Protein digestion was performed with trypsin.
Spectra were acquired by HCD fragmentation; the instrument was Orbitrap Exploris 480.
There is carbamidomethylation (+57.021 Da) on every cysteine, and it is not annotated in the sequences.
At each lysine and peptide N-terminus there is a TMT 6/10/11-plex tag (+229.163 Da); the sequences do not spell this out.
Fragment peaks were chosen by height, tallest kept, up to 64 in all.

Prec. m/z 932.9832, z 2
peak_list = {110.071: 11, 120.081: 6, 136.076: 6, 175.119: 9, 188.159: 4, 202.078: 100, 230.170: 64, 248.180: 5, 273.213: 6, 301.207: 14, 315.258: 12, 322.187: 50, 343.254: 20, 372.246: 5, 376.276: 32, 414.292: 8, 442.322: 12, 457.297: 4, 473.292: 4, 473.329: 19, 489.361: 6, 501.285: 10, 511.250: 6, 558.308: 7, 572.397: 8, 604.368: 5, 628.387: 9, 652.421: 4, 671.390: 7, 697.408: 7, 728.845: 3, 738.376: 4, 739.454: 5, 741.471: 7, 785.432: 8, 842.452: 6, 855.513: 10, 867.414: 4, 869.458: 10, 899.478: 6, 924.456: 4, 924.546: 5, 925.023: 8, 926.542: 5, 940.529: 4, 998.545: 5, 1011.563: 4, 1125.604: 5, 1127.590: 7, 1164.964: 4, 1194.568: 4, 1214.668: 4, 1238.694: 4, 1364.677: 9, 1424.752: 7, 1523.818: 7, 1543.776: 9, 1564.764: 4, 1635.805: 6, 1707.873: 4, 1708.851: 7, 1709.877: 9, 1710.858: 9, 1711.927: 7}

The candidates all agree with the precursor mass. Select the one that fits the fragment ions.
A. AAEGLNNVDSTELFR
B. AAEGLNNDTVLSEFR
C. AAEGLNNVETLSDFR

C, which is AAEGLNNVETLSDFR. Matched ions (b and y): 15 for A, 13 for B and 17 for C.

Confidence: secure, 99%
Annotated peaks:
imm(F)	120.08
y1	175.12
cleaved tag	230.17
a1	273.21
b1	301.21
y2	322.19
b2	372.25
a3	473.29
b3	501.29
b4	558.31
b5	671.39
y6	738.38
b6	785.43
y7	867.41
b7	899.48
b8	998.55
b9	1127.59
y10	1194.57
y12	1364.68
b13	1543.78
y14	1564.76